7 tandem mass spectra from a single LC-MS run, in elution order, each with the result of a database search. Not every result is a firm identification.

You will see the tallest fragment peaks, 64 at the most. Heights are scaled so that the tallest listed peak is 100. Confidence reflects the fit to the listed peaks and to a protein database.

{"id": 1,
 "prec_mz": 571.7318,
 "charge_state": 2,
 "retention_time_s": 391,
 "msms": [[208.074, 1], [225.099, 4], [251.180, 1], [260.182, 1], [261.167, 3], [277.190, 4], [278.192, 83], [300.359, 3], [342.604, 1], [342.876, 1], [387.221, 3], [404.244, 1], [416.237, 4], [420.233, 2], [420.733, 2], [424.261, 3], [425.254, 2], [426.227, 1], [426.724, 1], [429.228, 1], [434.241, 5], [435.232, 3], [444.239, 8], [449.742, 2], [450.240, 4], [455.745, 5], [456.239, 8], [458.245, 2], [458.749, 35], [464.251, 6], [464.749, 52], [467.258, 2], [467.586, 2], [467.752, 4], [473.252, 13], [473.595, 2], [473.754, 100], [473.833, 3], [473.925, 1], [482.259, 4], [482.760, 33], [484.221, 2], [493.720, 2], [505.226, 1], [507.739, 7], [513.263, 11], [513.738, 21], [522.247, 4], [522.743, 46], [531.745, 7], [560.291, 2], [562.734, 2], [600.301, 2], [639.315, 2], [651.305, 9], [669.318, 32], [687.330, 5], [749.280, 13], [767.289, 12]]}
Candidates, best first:
* SHR(+6.02)GS(+79.97)SS(+79.97)PR(+6.02): 0.95
Monoisotopic mass: 1141.4470 Da
Mass error: +1.8 ppm
Backbone bonds with an ion: 4 of 8
Residues whose order the peaks leave open: S1-H2, S5-S7, P8-R9
Annotated peaks: 225.099 -> b(2), 260.182 -> y(2)-H2O, 261.167 -> y(2)-NH3, 278.192 -> y(2), 387.221 -> b(3), 426.227 -> b(4)-H2O, 434.241 -> y(4)-H3PO4, 444.239 -> b(4), 513.263 -> b(5)-H3PO4, 522.743 -> precursor-H3PO4++, 562.734 -> precursor-H2O++, 600.301 -> b(6)-H3PO4, 767.289 -> b(7)-H3PO4

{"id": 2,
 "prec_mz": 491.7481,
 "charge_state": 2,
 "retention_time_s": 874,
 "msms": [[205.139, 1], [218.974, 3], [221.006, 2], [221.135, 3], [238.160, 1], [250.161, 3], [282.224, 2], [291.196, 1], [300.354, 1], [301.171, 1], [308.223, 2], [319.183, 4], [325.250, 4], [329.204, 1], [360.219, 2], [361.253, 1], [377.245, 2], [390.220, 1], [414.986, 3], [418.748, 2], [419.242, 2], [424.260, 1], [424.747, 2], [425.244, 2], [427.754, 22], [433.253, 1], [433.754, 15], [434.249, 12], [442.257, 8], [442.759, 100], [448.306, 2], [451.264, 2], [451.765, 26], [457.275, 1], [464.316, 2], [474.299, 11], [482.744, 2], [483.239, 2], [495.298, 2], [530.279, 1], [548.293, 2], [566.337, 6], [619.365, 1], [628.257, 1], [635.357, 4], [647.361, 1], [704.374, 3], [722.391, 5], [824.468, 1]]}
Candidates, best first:
* R(+6.02)SS(+79.97)AASVGR(+6.02): 0.95
Monoisotopic mass: 981.4796 Da
Mass error: +2.1 ppm
Backbone bonds with an ion: 5 of 8
Residues whose order the peaks leave open: R1-S2, S6-V7, G8-R9
Annotated peaks: 221.135 -> y(2)-NH3, 238.160 -> y(2), 250.161 -> b(2), 319.183 -> b(3)-H3PO4, 390.220 -> b(4)-H3PO4, 424.260 -> y(4), 442.759 -> precursor-H3PO4++, 482.744 -> precursor-H2O++, 495.298 -> y(5), 548.293 -> b(6)-H3PO4, 566.337 -> y(6), 628.257 -> b(6)-H2O, 635.357 -> y(7)-H3PO4, 647.361 -> b(7)-H3PO4, 704.374 -> b(8)-H3PO4, 722.391 -> y(8)-H3PO4

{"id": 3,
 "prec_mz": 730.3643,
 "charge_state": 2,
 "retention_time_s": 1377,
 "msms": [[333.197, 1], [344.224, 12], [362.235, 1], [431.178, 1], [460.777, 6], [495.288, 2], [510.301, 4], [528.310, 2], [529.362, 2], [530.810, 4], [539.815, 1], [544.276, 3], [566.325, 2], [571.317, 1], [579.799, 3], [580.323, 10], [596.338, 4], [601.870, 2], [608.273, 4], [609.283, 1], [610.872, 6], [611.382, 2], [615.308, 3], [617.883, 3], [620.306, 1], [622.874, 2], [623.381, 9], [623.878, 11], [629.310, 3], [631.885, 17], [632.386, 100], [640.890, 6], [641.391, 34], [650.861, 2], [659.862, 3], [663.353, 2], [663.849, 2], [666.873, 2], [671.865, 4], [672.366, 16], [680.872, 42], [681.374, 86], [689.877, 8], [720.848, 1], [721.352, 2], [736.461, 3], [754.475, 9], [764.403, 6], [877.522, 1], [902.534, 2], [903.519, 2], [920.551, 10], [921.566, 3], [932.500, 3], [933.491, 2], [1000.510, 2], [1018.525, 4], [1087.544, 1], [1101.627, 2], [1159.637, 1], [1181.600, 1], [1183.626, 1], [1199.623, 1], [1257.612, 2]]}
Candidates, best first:
* K(+4.03)AAS(+79.97)PS(+79.97)PQSVR(+6.02)R(+6.02): 0.90
* K(+4.03)AAS(+79.97)PSPQS(+79.97)VR(+6.02)R(+6.02): 0.10
Monoisotopic mass: 1458.7086 Da
Mass error: +3.7 ppm
Backbone bonds with an ion: 3 of 11
Residues whose order the peaks leave open: K1-S4, P5-S6, P7-Q8, S9-R12
Annotated peaks (first sequence): 344.224 -> b(4)-H3PO4, 460.777 -> y(8)-H3PO4++, 529.362 -> y(4), 544.276 -> y(9)-H3PO4++, 579.799 -> y(10)-H3PO4++, 608.273 -> b(6)-H3PO4, 615.308 -> y(11)-H3PO4++, 681.374 -> precursor-H3PO4++, 721.352 -> precursor-H2O++, 736.461 -> y(6)-H2O, 754.475 -> y(6), 920.551 -> y(8)-H3PO4, 1000.510 -> y(8)-H2O, 1018.525 -> y(8), 1087.544 -> y(9)-H3PO4, 1181.600 -> b(11)-H3PO4

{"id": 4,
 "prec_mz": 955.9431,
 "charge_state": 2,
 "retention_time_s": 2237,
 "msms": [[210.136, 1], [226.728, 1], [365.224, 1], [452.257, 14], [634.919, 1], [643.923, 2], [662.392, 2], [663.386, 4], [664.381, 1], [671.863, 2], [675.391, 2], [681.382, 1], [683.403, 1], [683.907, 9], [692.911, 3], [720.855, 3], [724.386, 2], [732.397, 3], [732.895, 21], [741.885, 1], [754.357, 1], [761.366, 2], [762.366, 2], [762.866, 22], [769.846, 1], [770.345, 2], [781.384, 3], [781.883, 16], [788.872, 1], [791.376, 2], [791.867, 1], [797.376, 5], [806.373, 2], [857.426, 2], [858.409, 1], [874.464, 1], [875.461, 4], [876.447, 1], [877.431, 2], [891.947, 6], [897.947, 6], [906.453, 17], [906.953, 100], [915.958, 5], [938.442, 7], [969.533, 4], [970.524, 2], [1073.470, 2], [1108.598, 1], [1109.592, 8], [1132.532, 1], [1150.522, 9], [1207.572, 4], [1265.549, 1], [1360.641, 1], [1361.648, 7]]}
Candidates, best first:
* SK(+4.03)S(+79.97)PR(+6.02)DPDANWDSPSR(+6.02): 0.95
Monoisotopic mass: 1909.8660 Da
Mass error: +2.9 ppm
Backbone bonds with an ion: 7 of 15
Residues whose order the peaks leave open: S1-S3, P4-R5, A9-D12, P14-R16
Annotated peaks: 365.224 -> y(3), 452.257 -> y(4), 663.386 -> b(6)-H3PO4, 754.357 -> y(13)-NH3++, 761.366 -> b(6), 762.866 -> y(13)++, 797.376 -> y(14)-H3PO4++, 858.409 -> b(7), 875.461 -> b(8)-H3PO4, 906.953 -> precursor-H3PO4++, 938.442 -> y(8), 1150.522 -> y(10), 1265.549 -> y(11), 1361.648 -> b(12)-H3PO4

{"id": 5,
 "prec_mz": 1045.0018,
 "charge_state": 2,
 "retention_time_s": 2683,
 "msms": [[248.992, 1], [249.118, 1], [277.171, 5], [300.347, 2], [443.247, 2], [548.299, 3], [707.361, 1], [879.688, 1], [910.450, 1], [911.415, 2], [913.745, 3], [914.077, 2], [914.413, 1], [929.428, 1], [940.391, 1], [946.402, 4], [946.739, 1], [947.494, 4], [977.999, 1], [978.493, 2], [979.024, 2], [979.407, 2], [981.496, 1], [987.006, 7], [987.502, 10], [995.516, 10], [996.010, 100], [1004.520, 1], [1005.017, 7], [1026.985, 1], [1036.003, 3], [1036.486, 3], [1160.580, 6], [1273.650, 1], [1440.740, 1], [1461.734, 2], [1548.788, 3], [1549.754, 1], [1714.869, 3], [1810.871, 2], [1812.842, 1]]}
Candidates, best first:
* R(+6.02)NPS(+79.97)SSTLPGGGVQNPSADR(+6.02): 0.70
* R(+6.02)NPSS(+79.97)STLPGGGVQNPSADR(+6.02): 0.05
* R(+6.02)NPSSS(+79.97)TLPGGGVQNPSADR(+6.02): 0.05
Annotated peaks (first sequence): 277.171 -> b(2), 443.247 -> b(4)-H3PO4, 911.415 -> b(8)-H2O, 929.428 -> b(8), 946.402 -> b(19)-NH3++, 996.010 -> precursor-H3PO4++, 1036.003 -> precursor-H2O++, 1036.486 -> precursor-NH3++, 1160.580 -> y(12), 1273.650 -> y(13), 1440.740 -> b(15)-H3PO4, 1461.734 -> y(15), 1548.788 -> y(16), 1714.869 -> y(18)-H3PO4, 1810.871 -> b(19)-H3PO4, 1812.842 -> y(18)

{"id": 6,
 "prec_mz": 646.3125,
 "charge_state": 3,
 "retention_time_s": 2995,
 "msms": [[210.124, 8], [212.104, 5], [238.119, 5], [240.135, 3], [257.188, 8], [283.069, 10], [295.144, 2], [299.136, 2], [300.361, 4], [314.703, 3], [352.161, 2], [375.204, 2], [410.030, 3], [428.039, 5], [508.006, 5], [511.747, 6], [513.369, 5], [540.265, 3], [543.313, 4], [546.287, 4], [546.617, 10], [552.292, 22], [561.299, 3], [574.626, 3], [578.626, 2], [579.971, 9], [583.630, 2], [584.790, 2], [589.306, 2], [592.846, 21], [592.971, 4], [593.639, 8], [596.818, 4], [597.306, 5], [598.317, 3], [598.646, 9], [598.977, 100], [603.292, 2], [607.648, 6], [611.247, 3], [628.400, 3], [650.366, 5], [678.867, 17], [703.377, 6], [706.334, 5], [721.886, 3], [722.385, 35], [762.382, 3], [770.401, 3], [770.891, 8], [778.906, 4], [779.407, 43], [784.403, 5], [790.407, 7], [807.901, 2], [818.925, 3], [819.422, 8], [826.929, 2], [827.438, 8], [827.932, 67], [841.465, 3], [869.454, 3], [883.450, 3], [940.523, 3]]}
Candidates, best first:
* TT(+79.97)PNSGDVQVTEDAVR(+6.02)R(+6.02): 0.95
Monoisotopic mass: 1935.9090 Da
Mass error: +3.4 ppm
Backbone bonds with an ion: 9 of 16
Residues whose order the peaks leave open: T1-T2, Q9-E12, A14-R17
Annotated peaks: 212.104 -> PN internal, 257.188 -> y(4)++, 283.069 -> b(2), 299.136 -> PNS internal, 314.703 -> y(5)++, 513.369 -> y(4), 543.313 -> y(9)++, 552.292 -> y(15)+++, 592.846 -> y(10)++, 628.400 -> y(5), 650.366 -> y(11)++, 678.867 -> y(12)++, 722.385 -> y(13)++, 770.401 -> y(14)-H2O++, 770.891 -> y(14)-NH3++, 779.407 -> y(14)++, 818.925 -> y(15)-H2O++, 819.422 -> y(15)-NH3++, 827.932 -> y(15)++, 841.465 -> y(7)-NH3, 869.454 -> y(16)-H3PO4++, 940.523 -> y(8)-NH3

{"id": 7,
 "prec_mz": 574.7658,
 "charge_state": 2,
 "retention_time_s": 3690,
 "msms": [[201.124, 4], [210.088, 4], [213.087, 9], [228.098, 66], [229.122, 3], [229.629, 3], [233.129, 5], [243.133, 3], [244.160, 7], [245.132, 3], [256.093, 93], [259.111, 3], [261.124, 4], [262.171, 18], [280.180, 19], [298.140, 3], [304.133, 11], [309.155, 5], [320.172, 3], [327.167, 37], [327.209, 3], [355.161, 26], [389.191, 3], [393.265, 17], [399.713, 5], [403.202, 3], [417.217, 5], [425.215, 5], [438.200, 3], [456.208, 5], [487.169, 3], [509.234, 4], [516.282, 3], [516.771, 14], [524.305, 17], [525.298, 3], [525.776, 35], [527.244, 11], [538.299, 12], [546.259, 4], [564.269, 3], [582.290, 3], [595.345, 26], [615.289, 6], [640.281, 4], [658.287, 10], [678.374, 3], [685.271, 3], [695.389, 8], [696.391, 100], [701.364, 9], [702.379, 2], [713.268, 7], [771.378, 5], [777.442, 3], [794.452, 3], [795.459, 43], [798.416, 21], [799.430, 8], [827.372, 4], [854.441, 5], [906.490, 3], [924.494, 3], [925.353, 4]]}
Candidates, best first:
* GS(+79.97)EVTAMLEK(+4.03): 0.99
Monoisotopic mass: 1147.5134 Da
Mass error: +3.2 ppm
Backbone bonds with an ion: 8 of 9
Residues whose order the peaks leave open: E9-K10
Annotated peaks: 201.124 -> VT internal, 243.133 -> LE internal, 245.132 -> ML internal, 256.093 -> b(3)-H3PO4, 262.171 -> y(2)-H2O, 280.180 -> y(2), 304.133 -> TAM internal, 355.161 -> b(4)-H3PO4, 393.265 -> y(3), 403.202 -> VTAM internal, 417.217 -> TAML internal, 456.208 -> b(5)-H3PO4, 524.305 -> y(4), 525.776 -> precursor-H3PO4++, 527.244 -> b(6)-H3PO4, 546.259 -> y(9)++, 595.345 -> y(5), 658.287 -> b(7)-H3PO4, 678.374 -> y(6)-H2O, 696.391 -> y(6), 771.378 -> b(8)-H3PO4, 777.442 -> y(7)-H2O, 795.459 -> y(7), 906.490 -> y(8)-H2O, 924.494 -> y(8)

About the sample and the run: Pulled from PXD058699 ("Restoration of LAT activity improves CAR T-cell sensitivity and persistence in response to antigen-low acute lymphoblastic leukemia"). The sample was sourced from Homo sapiens. Sample details: strain: Jurkat (CD22BBz CAR clone) co-incubated with NALM6; material: cells; time: 15 min co-incubation; extract: phosphopeptides (TiO2 and Fe-NTA enrichment); fraction: high pH fraction 11. Peptides were produced with trypsin as the protease. Instrument = Q Exactive HF-X; fragmentation = HCD.